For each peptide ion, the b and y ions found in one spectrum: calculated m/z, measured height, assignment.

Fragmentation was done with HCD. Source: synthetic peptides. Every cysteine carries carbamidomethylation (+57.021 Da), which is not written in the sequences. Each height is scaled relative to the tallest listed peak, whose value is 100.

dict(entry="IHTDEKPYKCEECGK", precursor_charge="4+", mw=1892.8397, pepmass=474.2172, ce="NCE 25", mz=np.array([147.113, 204.134, 251.150, 352.198, 362.685, 364.165, 390.835, 391.644, 411.211, 424.873, 433.534, 455.691, 467.225, 467.887, 476.548, 492.743, 493.208, 510.901, 514.890, 537.223, 548.573, 556.790, 564.245, 583.252, 585.750, 594.259, 596.267, 622.250, 649.797, 714.318, 724.362, 765.848, 771.832, 782.281, 822.356, 910.376, 1073.439, 1170.492]), intensity=np.array([1, 2, 29, 3, 3, 3, 26, 5, 1, 1, 4, 3, 46, 1, 57, 1, 4, 1, 2, 6, 49, 1, 1, 2, 100, 51, 11, 3, 2, 2, 2, 1, 2, 4, 1, 3, 1, 1]), label=["y1", "y2", "b2", "b3", "b6++", "y3", "y9+++", "y6++", "b7++", "b10+++", "y10+++", "y7++", "b4", "b11+++", "y11+++", "b8++", "y4", "b12+++", "y12+++", "y8++", "y13+++", "b9++", "b13+++", "b14+++", "y9++", "y14+++", "b5", "y5", "y10++", "y11++", "b6", "b12++", "y12++", "y6", "y13++", "y7", "y8", "y9"])

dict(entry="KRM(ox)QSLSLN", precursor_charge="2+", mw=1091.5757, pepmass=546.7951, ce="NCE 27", mz=np.array([133.061, 246.145, 380.710, 424.226, 480.768, 760.413, 847.445, 960.530]), intensity=np.array([40, 13, 11, 24, 100, 17, 18, 17]), label=["y1", "y2", "b6++", "b7++", "b8++", "b6", "b7", "b8"])

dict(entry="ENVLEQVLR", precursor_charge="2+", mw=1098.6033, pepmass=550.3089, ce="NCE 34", mz=np.array([175.119, 244.093, 288.203, 343.161, 379.232, 387.271, 428.766, 456.245, 515.330, 644.373, 757.457, 812.415, 856.525, 970.568]), intensity=np.array([18, 48, 13, 14, 2, 13, 1, 1, 43, 100, 100, 1, 31, 2]), label=["y1", "b2", "y2", "b3", "y6++", "y3", "y7++", "b4", "y4", "y5", "y6", "b7", "y7", "y8"])

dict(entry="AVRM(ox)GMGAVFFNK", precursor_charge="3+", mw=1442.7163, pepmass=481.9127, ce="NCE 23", mz=np.array([147.113, 171.113, 261.156, 278.150, 327.214, 327.684, 331.659, 360.170, 395.689, 408.224, 445.223, 555.293, 559.262, 637.313, 654.361, 662.311, 686.847, 719.333, 725.398, 782.420, 790.370, 889.438]), intensity=np.array([7, 6, 11, 8, 3, 14, 16, 26, 60, 28, 9, 92, 2, 51, 100, 11, 12, 27, 5, 26, 45, 14]), label=["y1", "b2", "y2", "y4++", "b3", "y5++", "b6++", "b7++", "b8++", "y3", "b9++", "y4", "y10++", "y11++", "y5", "b6", "y12++", "b7", "y6", "y7", "b8", "b9"])

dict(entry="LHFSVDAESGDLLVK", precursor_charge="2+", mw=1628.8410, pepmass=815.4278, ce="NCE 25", mz=np.array([147.113, 246.181, 251.150, 359.265, 398.219, 472.349, 485.251, 584.319, 636.299, 644.398, 692.841, 699.346, 731.430, 758.886, 770.383, 860.472, 899.426, 931.509, 1046.536, 1145.605, 1158.506, 1232.637, 1271.590, 1379.705, 1384.674, 1483.743]), intensity=np.array([6, 7, 87, 4, 35, 9, 10, 9, 4, 5, 4, 11, 9, 43, 4, 7, 6, 15, 29, 11, 6, 41, 7, 100, 11, 7]), label=["y1", "y2", "b2", "y3", "b3", "y4", "b4", "b5", "b12++", "y6", "b13++", "b6", "y7", "y14++", "b7", "y8", "b8", "y9", "y10", "y11", "b11", "y12", "b12", "y13", "b13", "b14"])

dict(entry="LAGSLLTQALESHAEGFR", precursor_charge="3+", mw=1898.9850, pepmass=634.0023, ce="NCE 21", mz=np.array([175.119, 185.128, 242.150, 329.182, 379.209, 402.193, 442.266, 466.715, 523.257, 555.350, 558.775, 579.289, 622.805, 656.398, 673.328, 696.878, 729.870, 784.456, 786.412, 803.379, 829.928, 858.439, 893.958, 1097.620]), intensity=np.array([2, 32, 7, 9, 1, 3, 9, 3, 3, 5, 6, 2, 8, 3, 44, 2, 49, 30, 23, 3, 8, 100, 30, 3]), label=["y1", "b2", "b3", "b4", "y3", "y7++", "b5", "y8++", "y9++", "b6", "y10++", "y5", "y11++", "b7", "y12++", "b14++", "y13++", "b8", "y14++", "y7", "y15++", "y16++", "y17++", "b11"])

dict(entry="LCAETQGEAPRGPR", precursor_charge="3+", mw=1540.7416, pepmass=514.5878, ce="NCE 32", mz=np.array([175.119, 272.172, 274.122, 291.677, 327.196, 329.193, 345.159, 391.717, 420.228, 474.202, 484.257, 534.781, 582.347, 599.302, 634.821, 653.384, 684.322, 714.836, 782.427, 839.448, 967.507, 1068.554]), intensity=np.array([1, 1, 9, 1, 5, 1, 2, 1, 5, 1, 5, 23, 1, 28, 100, 2, 1, 35, 1, 1, 1, 1]), label=["y1", "y2", "b2", "y5++", "y6++", "y3", "b3", "y7++", "y8++", "b4", "y9++", "y10++", "y5", "y11++", "y12++", "y6", "b13++", "y13++", "y7", "y8", "y9", "y10"])

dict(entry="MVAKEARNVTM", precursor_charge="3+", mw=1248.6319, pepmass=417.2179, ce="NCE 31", mz=np.array([150.058, 231.116, 251.106, 302.153, 393.718, 430.248, 450.740, 474.750, 500.274, 510.269, 550.798, 559.291, 559.803, 620.318, 691.356, 820.398, 900.472, 948.493, 999.540, 1019.530]), intensity=np.array([100, 48, 24, 9, 5, 1, 46, 10, 29, 17, 13, 2, 10, 2, 8, 16, 4, 3, 1, 1]), label=["y1", "b2", "y2", "b3", "b7++", "b4", "b8++", "y8++", "b9++", "y9++", "b10++", "b5", "y10++", "y5", "y6", "y7", "b8", "y8", "b9", "y9"])

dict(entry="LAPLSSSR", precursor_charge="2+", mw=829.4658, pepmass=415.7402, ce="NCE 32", mz=np.array([175.119, 185.128, 262.151, 275.153, 282.181, 323.680, 349.183, 359.198, 436.215, 549.299, 646.352, 717.389]), intensity=np.array([7, 12, 1, 1, 1, 53, 7, 1, 100, 60, 52, 4]), label=["y1", "b2", "y2", "y5++", "b3", "y6++", "y3", "y7++", "y4", "y5", "y6", "y7"])

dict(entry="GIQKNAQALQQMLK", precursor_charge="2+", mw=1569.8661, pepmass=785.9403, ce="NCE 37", mz=np.array([147.113, 171.113, 260.197, 299.171, 391.237, 519.296, 541.309, 636.858, 647.354, 740.405, 760.439, 811.442, 831.476, 924.526, 959.534, 1030.571, 1144.614, 1272.709]), intensity=np.array([100, 74, 74, 45, 41, 62, 34, 19, 49, 14, 37, 31, 69, 21, 33, 68, 83, 27]), label=["y1", "b2", "y2", "b3", "y3", "y4", "b5", "y11++", "y5", "b7", "y6", "b8", "y7", "b9", "y8", "y9", "y10", "y11"])

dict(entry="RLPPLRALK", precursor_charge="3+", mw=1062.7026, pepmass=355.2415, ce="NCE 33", mz=np.array([147.113, 184.126, 232.653, 244.171, 260.197, 270.192, 289.195, 331.234, 349.240, 367.245, 397.766, 402.764, 454.308, 459.306, 464.298, 487.335, 577.382, 600.419, 697.472, 794.525, 804.520]), intensity=np.array([12, 5, 3, 1, 2, 100, 1, 2, 4, 97, 3, 28, 1, 12, 3, 6, 8, 10, 20, 2, 1]), label=["y1", "b3++", "b4++", "y4++", "y2", "b2", "b5++", "y3", "y6++", "b3", "y7++", "b7++", "y8++", "b8++", "b4", "y4", "b5", "y5", "y6", "y7", "b7"])